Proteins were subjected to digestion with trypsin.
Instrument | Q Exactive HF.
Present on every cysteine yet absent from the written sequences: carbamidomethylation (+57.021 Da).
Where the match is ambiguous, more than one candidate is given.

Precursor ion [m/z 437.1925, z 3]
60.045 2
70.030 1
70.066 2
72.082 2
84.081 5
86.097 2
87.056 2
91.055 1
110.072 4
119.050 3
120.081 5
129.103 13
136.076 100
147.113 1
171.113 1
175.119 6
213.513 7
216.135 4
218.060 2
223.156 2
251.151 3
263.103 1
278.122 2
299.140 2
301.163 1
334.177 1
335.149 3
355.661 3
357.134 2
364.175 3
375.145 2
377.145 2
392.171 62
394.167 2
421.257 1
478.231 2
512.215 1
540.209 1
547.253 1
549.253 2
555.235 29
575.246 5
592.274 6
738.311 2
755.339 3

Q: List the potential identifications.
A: SKFDNYYGCR [0.98]

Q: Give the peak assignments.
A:
60.045 a1
84.081 imm(K-NH3)
87.056 imm(N)
120.081 imm(F)
136.076 imm(Y)
175.119 y1
216.135 b2
218.060 int. GC
263.103 int. FD
278.122 y4++
335.149 y2
375.145 y3-NH3
377.145 int. FDN
392.171 y3
478.231 b4
540.209 int. FDNY
555.235 y4
575.246 b5-NH3
592.274 b5
738.311 b6-NH3
755.339 b6

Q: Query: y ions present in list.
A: y1, y2, y3 and y4.

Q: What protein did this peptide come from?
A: Adenosylhomocysteinase (CNAG_00886, J9VRJ9), residues 186 to 195.

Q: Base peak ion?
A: Ion: imm(Y). m/z: 136.076. Corresponds to the immonium ion of tyrosine.